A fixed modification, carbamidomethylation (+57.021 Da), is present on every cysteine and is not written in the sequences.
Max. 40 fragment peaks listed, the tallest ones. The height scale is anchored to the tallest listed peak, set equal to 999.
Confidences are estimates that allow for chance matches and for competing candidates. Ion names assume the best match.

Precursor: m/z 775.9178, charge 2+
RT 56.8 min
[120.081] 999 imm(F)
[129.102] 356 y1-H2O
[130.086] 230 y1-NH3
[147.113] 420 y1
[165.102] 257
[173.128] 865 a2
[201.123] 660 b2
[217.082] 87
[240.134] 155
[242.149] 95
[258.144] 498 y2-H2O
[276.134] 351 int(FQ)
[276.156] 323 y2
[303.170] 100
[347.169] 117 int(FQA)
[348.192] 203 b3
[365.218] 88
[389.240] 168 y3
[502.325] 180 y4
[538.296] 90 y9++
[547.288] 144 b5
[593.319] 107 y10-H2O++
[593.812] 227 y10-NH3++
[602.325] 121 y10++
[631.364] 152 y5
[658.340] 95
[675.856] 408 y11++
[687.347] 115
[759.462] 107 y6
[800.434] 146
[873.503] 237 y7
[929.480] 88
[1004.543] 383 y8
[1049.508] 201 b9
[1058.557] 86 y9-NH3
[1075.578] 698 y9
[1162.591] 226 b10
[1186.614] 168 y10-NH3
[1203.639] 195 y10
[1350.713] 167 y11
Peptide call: SLFQAMNKELIEK - 99%
Mods: none; Formula: C69H115N17O21S; Precursor mass error: +2.3 ppm; Matched intensity: 88%; Bonds covered: 11 of 12; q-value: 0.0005; Taxon: Homo sapiens; Neutral mass: 1549.821 Da; Stretches of unproven order: S1-L2

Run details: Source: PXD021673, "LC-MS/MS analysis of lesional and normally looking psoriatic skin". The sample derives from Homo sapiens. The sample: material: healthy skin; clinical group: healthy volunteer. Digest: trypsin. Instrument and fragmentation method: Q Exactive, HCD.